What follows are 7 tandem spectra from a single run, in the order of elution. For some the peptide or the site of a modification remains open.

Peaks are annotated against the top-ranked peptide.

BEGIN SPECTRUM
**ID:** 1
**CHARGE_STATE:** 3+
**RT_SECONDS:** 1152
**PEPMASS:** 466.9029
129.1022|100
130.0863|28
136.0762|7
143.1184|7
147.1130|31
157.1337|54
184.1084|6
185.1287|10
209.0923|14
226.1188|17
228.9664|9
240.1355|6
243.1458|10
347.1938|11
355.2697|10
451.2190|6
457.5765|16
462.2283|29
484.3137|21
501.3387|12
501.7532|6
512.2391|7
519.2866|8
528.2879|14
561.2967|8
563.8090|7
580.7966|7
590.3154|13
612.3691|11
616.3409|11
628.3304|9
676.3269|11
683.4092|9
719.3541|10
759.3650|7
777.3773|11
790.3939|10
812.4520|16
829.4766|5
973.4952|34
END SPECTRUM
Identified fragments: 147.1130 = y1 +K, 512.2391 = y4 +DYS, 628.3304 = b5, 759.3650 = b6 +M, 501.7532 = b8^2+ +KD, 129.1022 = y1-H2O, 130.0863 = y1-NH3, 136.0762 = imm. Y
Assignment: K[Methyl]LNEEMKDYSK (confidence 0.65) or KLNEE[Methyl]MKDYSK (confidence 0.10) or KLNE[Methyl]EMKDYSK (confidence 0.10)
The peaks do not settle the modification site.

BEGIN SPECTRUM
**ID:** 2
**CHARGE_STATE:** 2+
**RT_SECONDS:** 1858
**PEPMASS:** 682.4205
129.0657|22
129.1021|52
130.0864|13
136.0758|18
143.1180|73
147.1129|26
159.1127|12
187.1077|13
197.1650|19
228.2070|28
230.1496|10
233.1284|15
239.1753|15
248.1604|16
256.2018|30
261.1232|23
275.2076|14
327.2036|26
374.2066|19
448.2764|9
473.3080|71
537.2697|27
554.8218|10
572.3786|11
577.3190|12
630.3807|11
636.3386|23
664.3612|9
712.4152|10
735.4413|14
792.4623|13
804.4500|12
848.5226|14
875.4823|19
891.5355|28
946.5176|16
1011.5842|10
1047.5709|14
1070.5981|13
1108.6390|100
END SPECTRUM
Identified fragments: 147.1129 = y1 +K, 275.2076 = y2 +K, 473.3080 = y4 +PT, 572.3786 = y5 +V, 735.4413 = y6 +Y, 848.5226 = y7 +I, 1011.5842 = y8 +Y, 1108.6390 = y9 +P, 554.8218 = y9^2+, 256.2018 = b2 +K[Methyl]I, 792.4623 = b6, 891.5355 = b7 +V, 129.1021 = y1-H2O, 130.0864 = y1-NH3, 239.1753 = b2-NH3, 228.2070 = a2, 230.1496 = internal TK, 233.1284 = internal PY-CO, 261.1232 = internal PY, 327.2036 = internal PTK, 374.2066 = internal IPY, 537.2697 = internal PYIY, 636.3386 = internal PYIYV, 136.0758 = imm. Y
Assignment: K[Methyl]IPYIYVPTKK (confidence 0.90)

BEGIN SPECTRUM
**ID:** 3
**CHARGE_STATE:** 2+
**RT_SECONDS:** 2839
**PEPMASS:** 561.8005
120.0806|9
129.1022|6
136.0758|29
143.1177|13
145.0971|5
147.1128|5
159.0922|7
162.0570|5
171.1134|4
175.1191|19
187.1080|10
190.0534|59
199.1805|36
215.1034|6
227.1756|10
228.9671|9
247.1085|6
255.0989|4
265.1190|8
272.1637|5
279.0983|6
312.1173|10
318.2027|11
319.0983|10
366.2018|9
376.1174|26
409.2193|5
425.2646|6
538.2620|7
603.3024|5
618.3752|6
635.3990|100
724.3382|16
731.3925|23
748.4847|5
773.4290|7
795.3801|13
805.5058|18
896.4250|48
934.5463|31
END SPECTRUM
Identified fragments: nothing assigned
Assignment: not identified

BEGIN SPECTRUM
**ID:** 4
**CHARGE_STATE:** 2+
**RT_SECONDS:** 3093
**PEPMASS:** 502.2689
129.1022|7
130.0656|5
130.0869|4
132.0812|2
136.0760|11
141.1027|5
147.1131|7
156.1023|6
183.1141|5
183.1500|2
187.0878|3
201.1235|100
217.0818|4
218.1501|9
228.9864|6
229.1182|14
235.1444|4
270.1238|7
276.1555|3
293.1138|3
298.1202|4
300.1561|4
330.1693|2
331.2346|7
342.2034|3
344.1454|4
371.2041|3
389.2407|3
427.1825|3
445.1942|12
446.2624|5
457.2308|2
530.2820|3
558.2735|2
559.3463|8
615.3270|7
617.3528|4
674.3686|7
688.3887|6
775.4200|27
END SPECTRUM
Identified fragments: nothing assigned
Assignment: none found

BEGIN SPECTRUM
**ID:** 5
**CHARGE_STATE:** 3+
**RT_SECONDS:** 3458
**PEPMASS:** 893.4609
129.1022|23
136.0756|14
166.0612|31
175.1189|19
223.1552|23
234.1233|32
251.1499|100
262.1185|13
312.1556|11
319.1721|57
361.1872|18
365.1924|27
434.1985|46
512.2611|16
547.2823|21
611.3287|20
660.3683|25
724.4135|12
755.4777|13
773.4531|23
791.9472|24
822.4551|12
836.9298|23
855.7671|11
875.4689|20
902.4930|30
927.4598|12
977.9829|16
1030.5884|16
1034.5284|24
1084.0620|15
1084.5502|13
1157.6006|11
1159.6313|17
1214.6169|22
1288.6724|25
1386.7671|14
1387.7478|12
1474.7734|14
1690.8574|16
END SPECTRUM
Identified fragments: 175.1189 = y1 +R, 319.1721 = y3 +GS, 434.1985 = y4 +N[Deamidated], 547.2823 = y5 +I, 660.3683 = y6 +L, 773.4531 = y7 +I, 902.4930 = y8 +E, 1030.5884 = y9 +K, 1159.6313 = y10 +E, 1288.6724 = y11 +E, 1387.7478 = y12 +V, 1474.7734 = y13 +S, 1690.8574 = y15 +SE, 927.4598 = y16^2+ +Y, 977.9829 = y17^2+ +T, 1034.5284 = y18^2+ +L, 1084.0620 = y19^2+ +V, 1157.6006 = y20^2+ +F, 1214.6169 = y21^2+ +N, 855.7671 = y22^3+ +H, 251.1499 = b2 +LH, 365.1924 = b3 +N, 512.2611 = b4 +F, 611.3287 = b5 +V, 724.4135 = b6 +L, 836.9298 = y15-H2O^2+, 223.1552 = a2, 234.1233 = internal NF-CO, 262.1185 = internal NF, 361.1872 = internal NFV, 136.0756 = imm. Y
Assignment: LHNFVLTYSESVEEKEILIN[Deamidated]GSR (confidence 0.99)

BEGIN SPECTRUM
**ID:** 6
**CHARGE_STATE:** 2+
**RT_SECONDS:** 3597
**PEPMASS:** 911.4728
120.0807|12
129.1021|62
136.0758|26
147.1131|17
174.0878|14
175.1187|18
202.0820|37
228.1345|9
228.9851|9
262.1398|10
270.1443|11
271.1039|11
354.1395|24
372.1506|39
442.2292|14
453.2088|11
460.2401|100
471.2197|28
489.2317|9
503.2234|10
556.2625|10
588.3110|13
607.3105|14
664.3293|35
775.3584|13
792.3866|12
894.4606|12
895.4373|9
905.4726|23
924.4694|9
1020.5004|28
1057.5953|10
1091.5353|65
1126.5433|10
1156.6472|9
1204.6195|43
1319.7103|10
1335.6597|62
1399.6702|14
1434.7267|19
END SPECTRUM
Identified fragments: 147.1131 = y1 +K, 1057.5953 = y9, 1156.6472 = y10 +V, 1319.7103 = y11 +Y, 503.2234 = b4, 129.1021 = y1-H2O, 136.0758 = imm. Y
Assignment: GDKW[Oxidation]YVDLDNIQIVK (confidence 0.35)

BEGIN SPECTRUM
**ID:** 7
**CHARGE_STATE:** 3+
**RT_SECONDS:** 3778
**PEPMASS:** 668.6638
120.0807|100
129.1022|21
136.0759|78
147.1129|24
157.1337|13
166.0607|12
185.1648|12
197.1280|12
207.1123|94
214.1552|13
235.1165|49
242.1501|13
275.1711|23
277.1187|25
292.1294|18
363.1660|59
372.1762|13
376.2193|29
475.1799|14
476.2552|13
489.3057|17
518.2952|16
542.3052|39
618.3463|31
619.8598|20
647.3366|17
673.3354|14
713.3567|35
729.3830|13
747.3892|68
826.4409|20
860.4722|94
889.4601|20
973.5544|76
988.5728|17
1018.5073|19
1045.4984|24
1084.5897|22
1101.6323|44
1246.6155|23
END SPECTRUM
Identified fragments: nothing assigned
Assignment: no confident match

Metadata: Recorded for this sample: organism: Metallosphaera javensis; material: whole cells; treatment: none (host monoculture). Digestion was done with trypsin. Instrument: Orbitrap Exploris 480; fragmentation: HCD.